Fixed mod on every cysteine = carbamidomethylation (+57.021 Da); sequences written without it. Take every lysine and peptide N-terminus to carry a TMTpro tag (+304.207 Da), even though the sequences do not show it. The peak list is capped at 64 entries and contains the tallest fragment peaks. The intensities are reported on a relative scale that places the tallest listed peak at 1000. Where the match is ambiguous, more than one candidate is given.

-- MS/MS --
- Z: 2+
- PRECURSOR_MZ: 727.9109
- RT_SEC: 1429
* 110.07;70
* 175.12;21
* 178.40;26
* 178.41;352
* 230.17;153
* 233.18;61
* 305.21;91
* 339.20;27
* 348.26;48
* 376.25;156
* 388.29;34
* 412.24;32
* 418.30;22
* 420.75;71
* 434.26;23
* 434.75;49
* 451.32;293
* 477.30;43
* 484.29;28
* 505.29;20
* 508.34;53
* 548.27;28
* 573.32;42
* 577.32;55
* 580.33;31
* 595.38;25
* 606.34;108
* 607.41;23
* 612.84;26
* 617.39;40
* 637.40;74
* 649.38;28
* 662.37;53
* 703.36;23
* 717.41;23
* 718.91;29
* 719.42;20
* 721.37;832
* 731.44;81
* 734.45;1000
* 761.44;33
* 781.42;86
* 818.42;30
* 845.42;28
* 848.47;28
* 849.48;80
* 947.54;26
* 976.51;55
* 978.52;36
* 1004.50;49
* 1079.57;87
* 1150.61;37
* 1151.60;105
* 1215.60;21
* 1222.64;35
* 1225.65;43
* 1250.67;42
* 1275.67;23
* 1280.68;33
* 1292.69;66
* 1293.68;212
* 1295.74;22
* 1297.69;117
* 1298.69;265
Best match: ATEDPWK (prob. 99%)
Calculated mass: 1453.8062 Da | Precursor mass error: +0.7 ppm | Bond coverage: 6 of 6 | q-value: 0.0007 | Source protein: S-formylglutathione hydrolase (ESD, P10768) | Protein positions: 109-115 | Protein's organism: Homo sapiens | Observed mass: 1453.807 Da | Order not shown by the fragments: none
Fragment matches: y1 451.32 | y2 637.40 | y3 734.45 | y4 849.48 | y5 978.52 | y6 1079.57 | b1 376.25 | b2 477.30 | b3 606.34 | b4 721.37 | b5 818.42 | b6 1004.50 | b4-H2O 703.36 | a1 348.26 | a6 976.51 | precursor-H2O²⁺ 718.91 | cleaved tag 305.21

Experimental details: Sample organism: Homo sapiens. Experimental condition: strain: HCT116; material: cell lysate; extract: soluble fraction after 48-58 °C heat gradient; multiplexed treatments: water control, O-acetyl-ADP-ribose, ADP-ribose, nicotinamide, NAD, AMP (1 mM each). Protease for the digest: trypsin. These are HCD spectra acquired on Orbitrap Fusion Lumos.